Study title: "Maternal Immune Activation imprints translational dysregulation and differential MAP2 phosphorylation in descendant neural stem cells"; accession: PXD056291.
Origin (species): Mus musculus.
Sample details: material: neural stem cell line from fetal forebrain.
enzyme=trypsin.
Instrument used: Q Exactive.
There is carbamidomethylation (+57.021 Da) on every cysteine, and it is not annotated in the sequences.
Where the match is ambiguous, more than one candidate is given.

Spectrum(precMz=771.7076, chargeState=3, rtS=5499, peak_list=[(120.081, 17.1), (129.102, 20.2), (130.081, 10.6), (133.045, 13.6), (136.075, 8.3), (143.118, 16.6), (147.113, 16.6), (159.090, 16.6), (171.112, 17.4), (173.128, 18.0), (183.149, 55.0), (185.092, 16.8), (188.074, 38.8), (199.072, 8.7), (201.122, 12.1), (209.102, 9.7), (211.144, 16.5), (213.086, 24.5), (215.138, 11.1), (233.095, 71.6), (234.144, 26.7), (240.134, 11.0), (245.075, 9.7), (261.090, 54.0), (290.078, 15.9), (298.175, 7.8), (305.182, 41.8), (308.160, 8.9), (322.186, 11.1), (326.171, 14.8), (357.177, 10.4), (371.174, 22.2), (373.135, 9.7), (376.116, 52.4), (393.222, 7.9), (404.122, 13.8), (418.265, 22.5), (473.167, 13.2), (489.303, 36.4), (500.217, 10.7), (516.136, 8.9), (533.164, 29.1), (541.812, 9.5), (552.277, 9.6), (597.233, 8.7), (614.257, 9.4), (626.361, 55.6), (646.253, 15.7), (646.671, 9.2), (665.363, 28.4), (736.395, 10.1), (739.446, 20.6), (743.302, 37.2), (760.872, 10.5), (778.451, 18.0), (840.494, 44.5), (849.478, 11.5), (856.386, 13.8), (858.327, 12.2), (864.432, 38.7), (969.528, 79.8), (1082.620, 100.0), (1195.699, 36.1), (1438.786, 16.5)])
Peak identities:
* 129.10 = y1-H2O
* 147.11 = y1
* 183.15 = PI-CO internal
* 185.09 = DP-CO internal
* 201.12 = y4-NH3 2+
* 209.10 = HA internal
* 211.14 = PI internal
* 213.09 = DP internal
* 215.14 = TL internal
* 233.10 = a2
* 234.14 = y2
* 245.08 = ED internal
* 261.09 = b2
* 290.08 = CE internal
* 305.18 = y3
* 322.19 = LHA internal
* 326.17 = DPI internal
* 357.18 = NEI internal
* 371.17 = PIC internal
* 373.14 = ENE internal
* 376.12 = b3
* 393.22 = HAIA internal
* 404.12 = CEN internal
* 418.27 = y4
* 473.17 = b4
* 489.30 = y5
* 500.22 = PICE internal
* 533.16 = CENE internal
* 541.81 = y10 2+
* 614.26 = PICEN internal
* 626.36 = y6
* 646.67 = y17 3+
* 739.45 = y7
* 743.30 = PICENE internal
* 840.49 = y8
* 864.43 = y15 2+
* 969.53 = y9
* 1082.62 = y10
* 1195.70 = y11
* 1438.79 = y13
Shortlist: {"MEDPICENEILETLHAIASK": 0.99}
Precursor mass error: -0.8 ppm | Cleavages seen: 16 of 19 | Precursor neutral mass: 2312.101 Da | Order not fixed by the main ion series: M1-E2, C6-E7, N8-E9